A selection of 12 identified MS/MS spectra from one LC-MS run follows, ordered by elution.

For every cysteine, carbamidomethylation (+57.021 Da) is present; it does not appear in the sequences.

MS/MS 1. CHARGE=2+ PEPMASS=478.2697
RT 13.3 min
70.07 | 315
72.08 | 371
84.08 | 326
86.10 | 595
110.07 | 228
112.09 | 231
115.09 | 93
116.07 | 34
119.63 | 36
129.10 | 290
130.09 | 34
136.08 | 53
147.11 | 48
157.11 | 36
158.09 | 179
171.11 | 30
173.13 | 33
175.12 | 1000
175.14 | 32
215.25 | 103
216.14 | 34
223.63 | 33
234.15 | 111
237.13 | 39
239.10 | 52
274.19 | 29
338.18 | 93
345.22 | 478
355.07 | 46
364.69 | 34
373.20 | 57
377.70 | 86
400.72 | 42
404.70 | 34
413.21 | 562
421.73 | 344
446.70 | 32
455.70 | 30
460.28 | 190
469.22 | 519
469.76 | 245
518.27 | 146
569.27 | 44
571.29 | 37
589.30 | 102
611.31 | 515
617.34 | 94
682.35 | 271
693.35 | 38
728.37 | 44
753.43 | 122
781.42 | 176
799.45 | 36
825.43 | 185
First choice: IPREDAVR
Conf.: 0.99
Explained intensity: 65% | Source protein: Cytochrome P450 (FRAAL3061, Q0RLA0) | Location: 153-160 | Species: Frankia alni | Precursor neutral mass: 954.525 Da
Annotation: 175.12 -> y1, 274.19 -> y2, 345.22 -> y3, 589.30 -> y5, 373.20 -> y6++, 421.73 -> y7++, 611.31 -> b5, 682.35 -> b6, 781.42 -> b7, 157.11 -> y1-H2O, 158.09 -> y1-NH3, 571.29 -> y5-H2O, 728.37 -> y6-NH3, 364.69 -> y6-NH3++, 413.21 -> y7-NH3++, 753.43 -> a7, 469.76 -> precursor-NH3++, 171.11 -> int(AV), 569.27 -> int(PREDA), 70.07 -> P immonium, 72.08 -> V immonium, 86.10 -> L/I immonium, 112.09 -> R-NH3 immonium

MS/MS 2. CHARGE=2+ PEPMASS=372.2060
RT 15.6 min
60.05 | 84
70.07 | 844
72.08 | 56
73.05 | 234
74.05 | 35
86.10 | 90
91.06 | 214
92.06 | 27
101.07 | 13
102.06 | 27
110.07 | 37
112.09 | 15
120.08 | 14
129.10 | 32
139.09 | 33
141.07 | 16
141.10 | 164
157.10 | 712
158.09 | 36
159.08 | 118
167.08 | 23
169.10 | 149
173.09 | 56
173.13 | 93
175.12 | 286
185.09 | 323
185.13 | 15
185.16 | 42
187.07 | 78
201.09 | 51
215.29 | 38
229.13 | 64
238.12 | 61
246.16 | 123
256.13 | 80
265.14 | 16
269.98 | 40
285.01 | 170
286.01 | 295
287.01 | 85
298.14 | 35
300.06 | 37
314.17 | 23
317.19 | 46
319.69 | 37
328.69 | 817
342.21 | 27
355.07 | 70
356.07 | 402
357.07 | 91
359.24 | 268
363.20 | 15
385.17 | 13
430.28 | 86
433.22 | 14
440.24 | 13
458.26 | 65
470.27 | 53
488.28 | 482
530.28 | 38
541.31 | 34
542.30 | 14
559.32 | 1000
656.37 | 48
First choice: SPAELAR
Conf.: 0.99
Explained intensity: 70% | Source protein: 3-mercaptopyruvate sulfurtransferase (sseA, Q0REW6) | Location: 212-218 | Species: Frankia alni | Precursor neutral mass: 742.397 Da
Annotation: 175.12 -> y1, 246.16 -> y2, 359.24 -> y3, 488.28 -> y4, 559.32 -> y5, 656.37 -> y6, 328.69 -> y6++, 185.09 -> b2, 256.13 -> b3, 385.17 -> b4, 158.09 -> y1-NH3, 229.13 -> y2-NH3, 342.21 -> y3-NH3, 470.27 -> y4-H2O, 541.31 -> y5-H2O, 319.69 -> y6-H2O++, 167.08 -> b2-H2O, 238.12 -> b3-H2O, 60.05 -> a1, 157.10 -> a2, 363.20 -> precursor-H2O++, 141.10 -> int(PA-CO), 169.10 -> int(PA), 173.09 -> int(AE-CO), 185.13 -> int(LA), 201.09 -> int(AE), 298.14 -> int(PAE), 314.17 -> int(AEL), 70.07 -> P immonium, 86.10 -> L/I immonium, 102.06 -> E immonium, 112.09 -> R-NH3 immonium

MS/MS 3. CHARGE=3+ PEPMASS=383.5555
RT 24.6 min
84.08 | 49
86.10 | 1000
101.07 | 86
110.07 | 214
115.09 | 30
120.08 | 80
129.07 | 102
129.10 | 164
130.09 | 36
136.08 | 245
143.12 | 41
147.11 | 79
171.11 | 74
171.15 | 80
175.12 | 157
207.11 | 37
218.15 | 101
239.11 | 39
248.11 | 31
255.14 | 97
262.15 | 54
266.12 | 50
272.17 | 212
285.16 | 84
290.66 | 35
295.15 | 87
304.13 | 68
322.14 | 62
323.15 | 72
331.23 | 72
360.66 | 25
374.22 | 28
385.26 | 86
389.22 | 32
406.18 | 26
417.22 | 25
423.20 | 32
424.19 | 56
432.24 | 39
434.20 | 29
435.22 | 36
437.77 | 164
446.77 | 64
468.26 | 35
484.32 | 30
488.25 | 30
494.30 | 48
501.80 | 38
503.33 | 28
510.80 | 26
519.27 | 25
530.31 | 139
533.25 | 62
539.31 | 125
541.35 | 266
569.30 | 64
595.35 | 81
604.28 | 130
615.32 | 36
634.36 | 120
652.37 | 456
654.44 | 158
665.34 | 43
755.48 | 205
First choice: AGGAHTIGVIPR
Conf.: 0.99
Explained intensity: 55% | Source protein: Cytokinin riboside 5'-monophosphate phosphoribohydrolase (FRAAL6099, Q0RCV1) | Location: 54-65 | Species: Frankia alni | Precursor neutral mass: 1147.645 Da
Annotation: 175.12 -> y1, 272.17 -> y2, 385.26 -> y3, 484.32 -> y4, 541.35 -> y5, 654.44 -> y6, 755.48 -> y7, 446.77 -> y8++, 510.80 -> y10++, 539.31 -> y11++, 129.07 -> b2, 665.34 -> b8, 255.14 -> y2-NH3, 437.77 -> y8-H2O++, 501.80 -> y10-H2O++, 530.31 -> y11-H2O++, 239.11 -> b4-H2O, 101.07 -> a2, 143.12 -> int(IG-CO), 171.11 -> int(IG), 266.12 -> int(GAH), 323.15 -> int(GGAH), 86.10 -> L/I immonium, 110.07 -> H immonium

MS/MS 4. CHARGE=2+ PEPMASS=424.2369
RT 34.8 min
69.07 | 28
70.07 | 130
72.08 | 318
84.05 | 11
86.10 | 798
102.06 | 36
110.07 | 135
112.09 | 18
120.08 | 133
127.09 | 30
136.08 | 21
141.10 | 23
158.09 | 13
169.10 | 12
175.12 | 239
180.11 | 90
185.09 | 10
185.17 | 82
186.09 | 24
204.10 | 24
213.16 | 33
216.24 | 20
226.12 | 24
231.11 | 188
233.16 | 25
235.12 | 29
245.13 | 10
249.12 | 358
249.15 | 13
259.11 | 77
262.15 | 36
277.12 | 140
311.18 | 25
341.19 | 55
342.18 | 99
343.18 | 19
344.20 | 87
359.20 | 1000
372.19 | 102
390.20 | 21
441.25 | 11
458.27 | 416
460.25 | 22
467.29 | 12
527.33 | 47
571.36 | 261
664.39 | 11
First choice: EFIVPSR
Conf.: 0.99
Explained intensity: 83% | Source protein: Aspartate--tRNA(Asp/Asn) ligase (aspS, Q0RRF5) | Location: 198-204 | Species: Frankia alni | Precursor neutral mass: 846.459 Da
Annotation: 175.12 -> y1, 262.15 -> y2, 359.20 -> y3, 458.27 -> y4, 571.36 -> y5, 277.12 -> b2, 390.20 -> b3, 158.09 -> y1-NH3, 245.13 -> y2-NH3, 341.19 -> y3-H2O, 342.18 -> y3-NH3, 441.25 -> y4-NH3, 259.11 -> b2-H2O, 372.19 -> b3-H2O, 102.06 -> a1, 249.12 -> a2, 185.09 -> int(PS), 185.17 -> int(IV-CO), 213.16 -> int(IV), 70.07 -> P immonium, 72.08 -> V immonium, 84.05 -> E-H2O immonium, 86.10 -> L/I immonium, 112.09 -> R-NH3 immonium, 120.08 -> F immonium

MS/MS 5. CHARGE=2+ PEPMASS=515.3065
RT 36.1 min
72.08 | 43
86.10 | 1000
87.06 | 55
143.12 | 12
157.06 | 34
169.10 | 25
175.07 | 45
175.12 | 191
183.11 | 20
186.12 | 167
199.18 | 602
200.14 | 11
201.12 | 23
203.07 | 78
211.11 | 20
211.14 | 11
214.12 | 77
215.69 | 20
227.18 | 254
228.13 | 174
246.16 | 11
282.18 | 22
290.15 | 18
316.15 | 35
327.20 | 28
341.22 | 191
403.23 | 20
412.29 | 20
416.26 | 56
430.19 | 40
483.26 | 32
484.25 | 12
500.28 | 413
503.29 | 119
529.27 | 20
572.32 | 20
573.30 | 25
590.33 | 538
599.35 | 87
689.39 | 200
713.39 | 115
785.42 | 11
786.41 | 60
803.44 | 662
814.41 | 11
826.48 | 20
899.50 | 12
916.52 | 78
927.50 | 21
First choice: ILNVSSGLAR
Conf.: 0.99
Explained intensity: 81% | Source protein: Dehydrogenase/oxidoreductase (FRAAL0541, Q0RT85) | Location: 120-129 | Species: Frankia alni | Precursor neutral mass: 1028.598 Da
Annotation: 175.12 -> y1, 246.16 -> y2, 416.26 -> y4, 503.29 -> y5, 590.33 -> y6, 689.39 -> y7, 803.44 -> y8, 916.52 -> y9, 227.18 -> b2, 341.22 -> b3, 572.32 -> y6-H2O, 573.30 -> y6-NH3, 785.42 -> y8-H2O, 786.41 -> y8-NH3, 899.50 -> y9-NH3, 199.18 -> a2, 157.06 -> int(SS-H2O), 175.07 -> int(SS), 186.12 -> int(NV-CO), 200.14 -> int(LN-CO), 214.12 -> int(NV), 228.13 -> int(LN), 327.20 -> int(LNV), 72.08 -> V immonium, 86.10 -> L/I immonium, 87.06 -> N immonium
Likely co-fragmented peptide: SDLNVPLDR, 2+, precursor 514.77. Ions: 203.07 -> b2, 290.15 -> y2, 316.15 -> b3, 403.23 -> y3, 430.19 -> b4, 500.28 -> y4, 599.35 -> y5, 713.39 -> y6, 826.48 -> y7

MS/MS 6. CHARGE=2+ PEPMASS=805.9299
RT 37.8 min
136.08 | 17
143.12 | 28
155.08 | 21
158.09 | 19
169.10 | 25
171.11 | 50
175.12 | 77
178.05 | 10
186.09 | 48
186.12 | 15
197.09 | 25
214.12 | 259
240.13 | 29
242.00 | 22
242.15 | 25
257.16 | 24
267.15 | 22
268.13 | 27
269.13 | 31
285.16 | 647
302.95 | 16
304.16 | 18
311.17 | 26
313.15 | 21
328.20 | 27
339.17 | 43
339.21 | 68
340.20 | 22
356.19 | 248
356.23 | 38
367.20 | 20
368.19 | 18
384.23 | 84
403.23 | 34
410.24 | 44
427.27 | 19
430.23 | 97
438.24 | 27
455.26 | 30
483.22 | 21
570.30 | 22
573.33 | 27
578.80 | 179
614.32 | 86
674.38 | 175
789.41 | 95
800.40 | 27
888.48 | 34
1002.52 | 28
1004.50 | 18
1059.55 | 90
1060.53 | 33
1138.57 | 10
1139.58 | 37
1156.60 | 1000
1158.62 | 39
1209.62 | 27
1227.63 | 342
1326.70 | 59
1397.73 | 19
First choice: VNAVAPGNVDTGIVER
Conf.: 0.99
Explained intensity: 89% | Source protein: Oxidoreductase, short chain dehydrogenase/reductase family (FRAAL4712, Q0RGN4) | Location: 186-201 | Species: Frankia alni | Precursor neutral mass: 1609.845 Da
Annotation: 175.12 -> y1, 304.16 -> y2, 403.23 -> y3, 573.33 -> y5, 674.38 -> y6, 789.41 -> y7, 888.48 -> y8, 1002.52 -> y9, 1059.55 -> y10, 1156.60 -> y11, 578.80 -> y11++, 1227.63 -> y12, 614.32 -> y12++, 1326.70 -> y13, 1397.73 -> y14, 214.12 -> b2, 285.16 -> b3, 384.23 -> b4, 455.26 -> b5, 158.09 -> y1-NH3, 1138.57 -> y11-H2O, 1139.58 -> y11-NH3, 1209.62 -> y12-H2O, 197.09 -> b2-NH3, 267.15 -> b3-H2O, 268.13 -> b3-NH3, 367.20 -> b4-NH3, 438.24 -> b5-NH3, 186.12 -> a2, 257.16 -> a3, 356.23 -> a4, 427.27 -> a5, 143.12 -> int(AV-CO), 155.08 -> int(PG), 169.10 -> int(AP), 171.11 -> int(AV), 186.09 -> int(NA), 242.15 -> int(AVA), 269.13 -> int(PGN), 339.21 -> int(AVAP), 356.19 -> int(NAVA), 368.19 -> int(PGNV), 483.22 -> int(PGNVD)

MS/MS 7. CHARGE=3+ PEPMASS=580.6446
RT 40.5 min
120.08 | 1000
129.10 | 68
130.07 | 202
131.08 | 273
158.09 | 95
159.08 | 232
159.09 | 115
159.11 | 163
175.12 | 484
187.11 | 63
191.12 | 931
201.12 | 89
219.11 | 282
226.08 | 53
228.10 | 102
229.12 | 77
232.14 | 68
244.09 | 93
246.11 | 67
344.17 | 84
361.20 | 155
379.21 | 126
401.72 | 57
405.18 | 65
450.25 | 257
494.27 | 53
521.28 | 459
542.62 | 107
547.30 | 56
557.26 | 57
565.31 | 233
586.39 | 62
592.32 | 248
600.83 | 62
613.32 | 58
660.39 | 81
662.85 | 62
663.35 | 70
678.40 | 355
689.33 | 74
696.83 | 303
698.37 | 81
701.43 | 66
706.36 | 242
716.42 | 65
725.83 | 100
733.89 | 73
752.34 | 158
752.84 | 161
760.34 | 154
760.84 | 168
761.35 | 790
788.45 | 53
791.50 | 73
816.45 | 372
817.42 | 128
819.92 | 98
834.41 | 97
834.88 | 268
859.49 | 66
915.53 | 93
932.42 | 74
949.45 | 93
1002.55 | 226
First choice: LGHSVAIIDQNAAAFGR
Conf.: 0.99
Explained intensity: 36% | Source protein: Trk system potassium uptake protein trkA (K(+)-uptake protein trkA) (FRAAL2085, Q0RP01) | Location: 37-53 | Species: Frankia alni | Precursor neutral mass: 1738.912 Da
Annotation: 175.12 -> y1, 232.14 -> y2, 379.21 -> y3, 450.25 -> y4, 521.28 -> y5, 592.32 -> y6, 706.36 -> y7, 949.45 -> y9, 494.27 -> b5, 565.31 -> b6, 678.40 -> b7, 158.09 -> y1-NH3, 361.20 -> y3-H2O, 689.33 -> y7-NH3, 932.42 -> y9-NH3, 547.30 -> b6-H2O, 120.08 -> F immonium

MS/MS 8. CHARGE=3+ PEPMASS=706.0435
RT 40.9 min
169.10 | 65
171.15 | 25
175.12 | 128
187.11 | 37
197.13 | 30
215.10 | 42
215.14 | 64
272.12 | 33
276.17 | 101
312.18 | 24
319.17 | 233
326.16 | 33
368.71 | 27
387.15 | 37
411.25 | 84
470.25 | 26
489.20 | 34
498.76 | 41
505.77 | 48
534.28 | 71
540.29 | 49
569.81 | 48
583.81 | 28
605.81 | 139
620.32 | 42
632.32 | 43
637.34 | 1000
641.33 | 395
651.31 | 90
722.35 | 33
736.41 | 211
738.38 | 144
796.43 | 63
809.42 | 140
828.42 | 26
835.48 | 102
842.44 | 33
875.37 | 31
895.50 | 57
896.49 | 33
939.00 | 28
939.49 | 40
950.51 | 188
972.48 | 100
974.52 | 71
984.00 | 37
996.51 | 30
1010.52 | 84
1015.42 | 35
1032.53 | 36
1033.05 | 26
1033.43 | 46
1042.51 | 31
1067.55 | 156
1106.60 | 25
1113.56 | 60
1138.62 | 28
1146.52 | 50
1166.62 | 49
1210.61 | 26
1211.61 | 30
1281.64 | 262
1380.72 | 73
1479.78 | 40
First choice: APAGTRIEVDGVDVVPEVHR
Conf.: 0.99
Explained intensity: 71% | Source protein: Glucose-6-phosphate isomerase (pgi, Q0RUK4) | Location: 122-141 | Species: Frankia alni | Precursor neutral mass: 2115.109 Da
Annotation: 175.12 -> y1, 411.25 -> y3, 540.29 -> y4, 637.34 -> y5, 319.17 -> y5++, 736.41 -> y6, 368.71 -> y6++, 835.48 -> y7, 950.51 -> y8, 1106.60 -> y10, 939.00 -> y17++, 974.52 -> y18++, 169.10 -> b2, 796.43 -> b8, 895.50 -> b9, 1010.52 -> b10, 505.77 -> b10++, 1067.55 -> b11, 534.28 -> b11++, 1166.62 -> b12, 583.81 -> b12++, 1281.64 -> b13, 641.33 -> b13++, 1380.72 -> b14, 1479.78 -> b15, 620.32 -> y5-NH3, 632.32 -> b13-H2O++, 1138.62 -> a12, 187.11 -> int(VD-CO), 197.13 -> int(VP), 215.10 -> int(VD), 272.12 -> int(VDG), 387.15 -> int(DGVD), 939.49 -> y17++ 13C

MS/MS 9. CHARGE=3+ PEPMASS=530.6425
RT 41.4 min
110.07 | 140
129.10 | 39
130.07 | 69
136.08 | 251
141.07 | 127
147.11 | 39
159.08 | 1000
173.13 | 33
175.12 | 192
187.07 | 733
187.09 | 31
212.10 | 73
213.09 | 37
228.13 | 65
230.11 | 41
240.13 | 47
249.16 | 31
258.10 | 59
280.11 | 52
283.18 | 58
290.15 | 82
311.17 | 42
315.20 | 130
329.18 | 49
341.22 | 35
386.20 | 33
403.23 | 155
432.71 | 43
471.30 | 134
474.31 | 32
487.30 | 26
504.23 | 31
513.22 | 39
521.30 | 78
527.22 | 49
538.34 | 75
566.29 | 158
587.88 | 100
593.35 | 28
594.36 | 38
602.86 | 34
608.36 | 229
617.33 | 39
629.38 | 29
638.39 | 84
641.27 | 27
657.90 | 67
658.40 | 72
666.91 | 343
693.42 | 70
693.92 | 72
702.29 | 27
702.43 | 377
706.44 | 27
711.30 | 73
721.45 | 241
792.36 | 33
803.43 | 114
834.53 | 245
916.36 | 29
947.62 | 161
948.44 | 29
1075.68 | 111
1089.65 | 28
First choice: DAAGTVQLLLHRPAK
Conf.: 0.99
Explained intensity: 68% | Source protein: DUF2510 domain-containing protein (FRAAL4219, Q0RI11) | Location: 173-187 | Species: Frankia alni | Precursor neutral mass: 1588.906 Da
Annotation: 147.11 -> y1, 315.20 -> y3, 471.30 -> y4, 608.36 -> y5, 721.45 -> y6, 834.53 -> y7, 947.62 -> y8, 474.31 -> y8++, 1075.68 -> y9, 538.34 -> y9++, 587.88 -> y10++, 638.39 -> y11++, 666.91 -> y12++, 702.43 -> y13++, 187.07 -> b2, 129.10 -> y1-H2O, 657.90 -> y12-H2O++, 693.42 -> y13-H2O++, 693.92 -> y13-NH3++, 159.08 -> a2, 230.11 -> a3, 228.13 -> int(VQ), 311.17 -> int(TVQ-H2O), 329.18 -> int(TVQ), 341.22 -> int(VQL), 386.20 -> int(GTVQ), 110.07 -> H immonium, 658.40 -> y12-H2O++ 13C

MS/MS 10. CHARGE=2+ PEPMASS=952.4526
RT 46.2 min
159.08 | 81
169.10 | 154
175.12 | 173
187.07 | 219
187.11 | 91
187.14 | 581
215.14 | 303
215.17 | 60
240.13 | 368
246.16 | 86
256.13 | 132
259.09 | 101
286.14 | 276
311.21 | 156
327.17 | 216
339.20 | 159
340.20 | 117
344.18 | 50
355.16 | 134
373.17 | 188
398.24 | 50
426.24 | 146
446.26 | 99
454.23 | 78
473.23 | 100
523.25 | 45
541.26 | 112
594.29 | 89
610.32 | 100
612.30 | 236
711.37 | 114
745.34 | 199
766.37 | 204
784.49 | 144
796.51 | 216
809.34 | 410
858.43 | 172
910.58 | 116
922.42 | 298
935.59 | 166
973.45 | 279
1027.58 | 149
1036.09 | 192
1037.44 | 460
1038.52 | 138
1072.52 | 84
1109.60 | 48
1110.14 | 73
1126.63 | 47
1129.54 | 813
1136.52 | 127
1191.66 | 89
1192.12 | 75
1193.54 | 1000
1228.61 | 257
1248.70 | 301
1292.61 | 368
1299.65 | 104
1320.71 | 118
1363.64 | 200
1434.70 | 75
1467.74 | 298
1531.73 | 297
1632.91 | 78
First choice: DAVSPAAVGVDIGCGM(+15.99)AAAR
Conf.: 0.99
Explained intensity: 68% | Source protein: 3'-phosphate/5'-hydroxy nucleic acid ligase (FRAAL4283, Q0RHU8) | Location: 66-85 | Species: Frankia alni | Precursor neutral mass: 1902.891 Da
Annotation: 175.12 -> y1, 246.16 -> y2, 809.34 -> y8, 922.42 -> y9, 1037.44 -> y10, 1136.52 -> y11, 1193.54 -> y12, 1292.61 -> y13, 1363.64 -> y14, 1531.73 -> y16, 766.37 -> y16++, 187.07 -> b2, 286.14 -> b3, 373.17 -> b4, 541.26 -> b6, 612.30 -> b7, 711.37 -> b8, 745.34 -> y8-CH4SO, 858.43 -> y9-CH4SO, 973.45 -> y10-CH4SO, 1072.52 -> y11-CH4SO, 1129.54 -> y12-CH4SO, 1228.61 -> y13-CH4SO, 1299.65 -> y14-CH4SO, 1467.74 -> y16-CH4SO, 355.16 -> b4-H2O, 523.25 -> b6-H2O, 594.29 -> b7-H2O, 159.08 -> a2, 169.10 -> int(PA), 187.11 -> int(VS), 240.13 -> int(PAA), 256.13 -> int(SPA), 327.17 -> int(SPAA), 339.20 -> int(PAAV)

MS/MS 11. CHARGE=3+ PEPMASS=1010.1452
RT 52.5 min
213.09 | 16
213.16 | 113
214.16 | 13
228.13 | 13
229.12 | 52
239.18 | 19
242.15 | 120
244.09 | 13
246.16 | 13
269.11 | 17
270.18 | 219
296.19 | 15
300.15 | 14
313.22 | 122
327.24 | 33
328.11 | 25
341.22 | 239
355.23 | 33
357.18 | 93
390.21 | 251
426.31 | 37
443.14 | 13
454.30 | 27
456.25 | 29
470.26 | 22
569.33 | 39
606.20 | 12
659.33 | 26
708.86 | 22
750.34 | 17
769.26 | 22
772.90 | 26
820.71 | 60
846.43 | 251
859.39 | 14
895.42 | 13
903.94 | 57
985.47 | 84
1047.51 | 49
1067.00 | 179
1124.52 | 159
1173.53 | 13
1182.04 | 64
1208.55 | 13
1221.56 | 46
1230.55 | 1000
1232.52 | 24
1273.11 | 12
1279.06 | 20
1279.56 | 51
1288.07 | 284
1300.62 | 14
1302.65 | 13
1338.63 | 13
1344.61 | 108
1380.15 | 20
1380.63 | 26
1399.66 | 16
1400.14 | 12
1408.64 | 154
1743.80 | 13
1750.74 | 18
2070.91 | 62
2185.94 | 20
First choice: VIGAIDPDDYYDFQVNRPTVSGTDGASR
Conf.: 0.99
Explained intensity: 89% | Source protein: Carboxylate--amine ligase (FRAAL2860, Q0RLV0) | Location: 44-71 | Species: Frankia alni | Precursor neutral mass: 3027.414 Da
Annotation: 390.21 -> y4, 750.34 -> y8, 1047.51 -> y11, 659.33 -> y13++, 708.86 -> y14++, 772.90 -> y15++, 846.43 -> y16++, 903.94 -> y17++, 985.47 -> y18++, 1067.00 -> y19++, 1124.52 -> y20++, 1182.04 -> y21++, 1230.55 -> y22++, 1288.07 -> y23++, 1344.61 -> y24++, 1408.64 -> y26++, 213.16 -> b2, 270.18 -> b3, 341.22 -> b4, 454.30 -> b5, 569.33 -> b6, 1300.62 -> y13-NH3, 895.42 -> y17-NH3++, 1221.56 -> y22-H2O++, 1279.06 -> y23-H2O++, 1279.56 -> y23-NH3++, 1400.14 -> y26-NH3++, 313.22 -> a4, 426.31 -> a5, 213.09 -> int(DP), 228.13 -> int(QV), 229.12 -> int(ID), 242.15 -> int(IGA), 244.09 -> int(DGA), 300.15 -> int(AID), 328.11 -> int(DPD), 355.23 -> int(IGAI), 357.18 -> int(GAID), 443.14 -> int(DPDD), 769.26 -> int(PDDYYD)

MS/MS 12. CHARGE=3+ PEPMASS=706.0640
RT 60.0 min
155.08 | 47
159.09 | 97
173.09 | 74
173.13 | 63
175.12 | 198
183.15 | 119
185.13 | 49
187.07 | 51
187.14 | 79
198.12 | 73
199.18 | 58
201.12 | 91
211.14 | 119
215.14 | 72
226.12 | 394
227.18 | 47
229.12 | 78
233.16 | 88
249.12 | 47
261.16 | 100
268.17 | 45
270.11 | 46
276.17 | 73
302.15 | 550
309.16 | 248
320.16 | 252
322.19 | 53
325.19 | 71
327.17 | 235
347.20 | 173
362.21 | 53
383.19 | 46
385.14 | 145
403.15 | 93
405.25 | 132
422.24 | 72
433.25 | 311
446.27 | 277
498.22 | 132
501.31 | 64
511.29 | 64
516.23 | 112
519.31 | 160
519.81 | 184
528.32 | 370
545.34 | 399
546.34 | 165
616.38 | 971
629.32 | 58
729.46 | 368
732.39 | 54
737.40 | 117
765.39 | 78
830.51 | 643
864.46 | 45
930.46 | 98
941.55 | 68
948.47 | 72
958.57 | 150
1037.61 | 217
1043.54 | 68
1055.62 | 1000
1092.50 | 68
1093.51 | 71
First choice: ATFLIDADTLPQTIAVVATR
Conf.: 0.90
Explained intensity: 85% | Source protein: Glycine dehydrogenase (decarboxylating) (gcvP, Q0RBX3) | Location: 222-241 | Species: Frankia alni | Precursor neutral mass: 2115.170 Da
Annotation: 175.12 -> y1, 276.17 -> y2, 347.20 -> y3, 446.27 -> y4, 545.34 -> y5, 616.38 -> y6, 729.46 -> y7, 830.51 -> y8, 958.57 -> y9, 1055.62 -> y10, 528.32 -> y10++, 173.09 -> b2, 320.16 -> b3, 433.25 -> b4, 732.39 -> b7, 948.47 -> b9, 941.55 -> y9-NH3, 1037.61 -> y10-H2O, 519.31 -> y10-H2O++, 519.81 -> y10-NH3++, 155.08 -> b2-H2O, 302.15 -> b3-H2O, 930.46 -> b9-H2O, 1043.54 -> b10-H2O, 405.25 -> a4, 183.15 -> int(LP-CO), 185.13 -> int(IA), 187.07 -> int(DA), 187.14 -> int(TL-CO), 198.12 -> int(PQ-CO), 199.18 -> int(LI-CO), 201.12 -> int(ID-CO), 211.14 -> int(LP), 215.14 -> int(TL), 226.12 -> int(PQ), 227.18 -> int(LI), 229.12 -> int(ID), 233.16 -> int(FL-CO), 249.12 -> int(TF), 261.16 -> int(FL), 309.16 -> int(PQT-H2O), 327.17 -> int(PQT), 362.21 -> int(TFL), 403.15 -> int(DADT), 511.29 -> int(PQTIA)

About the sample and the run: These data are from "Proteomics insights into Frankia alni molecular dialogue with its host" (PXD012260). The specimen is from Frankia alni ACN14a. The sample: strain: ACN14a. Protease for the digest: trypsin. Spectra were acquired on Q Exactive.